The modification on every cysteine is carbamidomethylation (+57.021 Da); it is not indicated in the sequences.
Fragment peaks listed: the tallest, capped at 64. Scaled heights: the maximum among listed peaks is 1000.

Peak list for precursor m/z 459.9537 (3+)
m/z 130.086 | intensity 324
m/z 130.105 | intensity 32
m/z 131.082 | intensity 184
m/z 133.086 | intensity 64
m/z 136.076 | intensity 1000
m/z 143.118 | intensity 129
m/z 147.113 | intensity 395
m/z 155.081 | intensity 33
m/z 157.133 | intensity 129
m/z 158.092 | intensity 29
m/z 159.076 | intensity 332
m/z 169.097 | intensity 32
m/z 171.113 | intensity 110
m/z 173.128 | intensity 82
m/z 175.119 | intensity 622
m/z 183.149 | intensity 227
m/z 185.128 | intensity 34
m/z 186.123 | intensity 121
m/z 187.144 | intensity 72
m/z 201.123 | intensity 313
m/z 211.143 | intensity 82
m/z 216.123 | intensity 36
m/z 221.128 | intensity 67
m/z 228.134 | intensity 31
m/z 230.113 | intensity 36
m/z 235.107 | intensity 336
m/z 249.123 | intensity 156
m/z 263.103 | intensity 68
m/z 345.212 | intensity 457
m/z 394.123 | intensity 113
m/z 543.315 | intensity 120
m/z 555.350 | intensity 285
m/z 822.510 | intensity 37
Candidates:
  TGAVVKGPIPLPTK (strong)
Theoretical neutral mass: 1376.8391 Da; Cleavages seen: 6 of 13; Neutral mass: 1376.839 Da; Residues whose order the peaks leave open: T1-G2, V4-K6, G7-I9, P10-L11, P12-T13
Peak annotations: 130.086 y1-NH3; 131.082 a2; 147.113 y1; 159.076 b2; 228.134 internal GAV; 230.113 b3; 345.212 y3; 555.350 y5; 822.510 y8

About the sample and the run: Digest: trypsin. For these measurements the instrument was Q Exactive.